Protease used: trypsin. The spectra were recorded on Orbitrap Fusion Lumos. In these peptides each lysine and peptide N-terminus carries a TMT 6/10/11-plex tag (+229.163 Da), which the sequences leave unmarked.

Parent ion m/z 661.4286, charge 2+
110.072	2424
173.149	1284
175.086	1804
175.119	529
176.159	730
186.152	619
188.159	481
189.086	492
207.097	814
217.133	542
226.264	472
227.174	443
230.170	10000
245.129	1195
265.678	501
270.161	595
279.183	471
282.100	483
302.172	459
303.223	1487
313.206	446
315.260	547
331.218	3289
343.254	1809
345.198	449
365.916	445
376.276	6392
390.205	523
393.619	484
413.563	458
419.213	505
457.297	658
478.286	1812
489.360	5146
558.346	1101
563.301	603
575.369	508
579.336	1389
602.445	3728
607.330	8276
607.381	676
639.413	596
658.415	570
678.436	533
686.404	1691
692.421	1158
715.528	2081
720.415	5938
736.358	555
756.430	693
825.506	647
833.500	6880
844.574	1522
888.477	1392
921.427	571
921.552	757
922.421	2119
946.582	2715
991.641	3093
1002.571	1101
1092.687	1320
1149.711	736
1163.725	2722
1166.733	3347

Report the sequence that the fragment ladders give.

Precursor m/z 661.4286, charge 2+, neutral mass 1320.843 Da.

In the y series, reading runs from the C-terminus and begins at water plus a proton (19.018):
y1 376.276: +357.258 = K(+229.16)
y2 489.360: +113.084 = L/I
y3 602.445: +113.085 = L/I
y4 715.528: +113.083 = L/I
y5 844.574: +129.046 = E
y6 991.641: +147.067 = F
Step from the last y ion to MH+: 330.21 = T with the terminal +229.16

b series, read from the N-terminus, starting from a proton (1.007):
b1 331.218: +330.211 = T with the terminal +229.16
b2 478.286: +147.068 = F
b3 607.330: +129.044 = E
b4 720.415: +113.085 = L/I
b5 833.500: +113.085 = L/I
b6 946.582: +113.082 = L/I
Subtracting water and the last b ion from MH+: 357.26 = K(+229.16)

So the match is TFEIIIK, and its mass works out to 1320.842 Da. The masses do not tell L from I, so that choice is not read from the ladders.

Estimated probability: 98%
Assigned peaks: 227.174: int II, 230.170: whole tag, 303.223: a1, 331.218: b1, 376.276: y1, 390.205: int FEI, 478.286: b2, 489.360: y2, 579.336: a3, 602.445: y3, 607.330: b3, 692.421: a4, 715.528: y4, 720.415: b4, 833.500: b5, 844.574: y5, 946.582: b6, 991.641: y6